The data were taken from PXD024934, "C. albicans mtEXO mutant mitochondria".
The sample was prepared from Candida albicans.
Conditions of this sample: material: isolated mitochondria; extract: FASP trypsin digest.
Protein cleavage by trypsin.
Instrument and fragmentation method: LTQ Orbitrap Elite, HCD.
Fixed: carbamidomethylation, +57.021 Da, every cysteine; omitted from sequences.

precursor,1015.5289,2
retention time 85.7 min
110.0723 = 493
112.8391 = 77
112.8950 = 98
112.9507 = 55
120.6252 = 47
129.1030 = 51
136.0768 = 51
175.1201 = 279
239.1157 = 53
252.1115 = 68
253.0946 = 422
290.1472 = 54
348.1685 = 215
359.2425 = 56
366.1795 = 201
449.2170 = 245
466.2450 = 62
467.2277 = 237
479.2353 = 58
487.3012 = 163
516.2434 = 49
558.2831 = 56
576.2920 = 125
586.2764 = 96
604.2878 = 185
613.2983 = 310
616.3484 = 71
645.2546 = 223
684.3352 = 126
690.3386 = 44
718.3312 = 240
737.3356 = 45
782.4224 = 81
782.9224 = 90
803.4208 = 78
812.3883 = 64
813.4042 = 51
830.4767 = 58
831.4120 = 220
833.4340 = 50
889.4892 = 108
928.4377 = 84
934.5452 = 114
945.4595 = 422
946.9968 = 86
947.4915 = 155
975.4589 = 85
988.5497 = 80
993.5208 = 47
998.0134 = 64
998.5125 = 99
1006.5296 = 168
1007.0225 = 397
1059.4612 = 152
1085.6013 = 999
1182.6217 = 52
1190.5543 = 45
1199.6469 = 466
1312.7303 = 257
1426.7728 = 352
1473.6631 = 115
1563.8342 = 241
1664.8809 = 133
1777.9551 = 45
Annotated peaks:
175.1201 → y1
359.2425 → y3
487.3012 → y4
616.3484 → y5
830.4767 → y7
988.5497 → y9
1085.6013 → y10
1199.6469 → y11
1312.7303 → y12
1426.7728 → y13
1563.8342 → y14
782.4224 → y14^2
1664.8809 → y15
1777.9551 → y16
889.4892 → y16^2
946.9968 → y17^2
253.0946 → b2
366.1795 → b3
467.2277 → b4
604.2878 → b5
718.3312 → b6
831.4120 → b7
945.4595 → b8
1182.6217 → y11-NH3
348.1685 → b3-H2O
449.2170 → b4-H2O
586.2764 → b5-H2O
813.4042 → b7-H2O
928.4377 → b8-NH3
576.2920 → a5
690.3386 → a6
803.4208 → a7
1006.5296 → precursor-H2O^2
1007.0225 → precursor-NH3^2
239.1157 → TH internal
252.1115 → HN internal
466.2450 → LTHN internal
479.2353 → HNLN internal
110.0723 → Imm-H
782.9224 → y14^2 isotope
947.4915 → y17^2 isotope
ID: HDLTHNLNPGTTIEQALR
Confidence: secure
Close rivals: none in contention
Modifications: none; Matched intensity: 79%; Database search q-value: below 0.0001; Source protein: Small ribosomal subunit protein bS6m (MRP17, Q5A4Z9); Location: 99-116; Order not fixed by the main ion series: G10-T11, T12-I13, A16-L17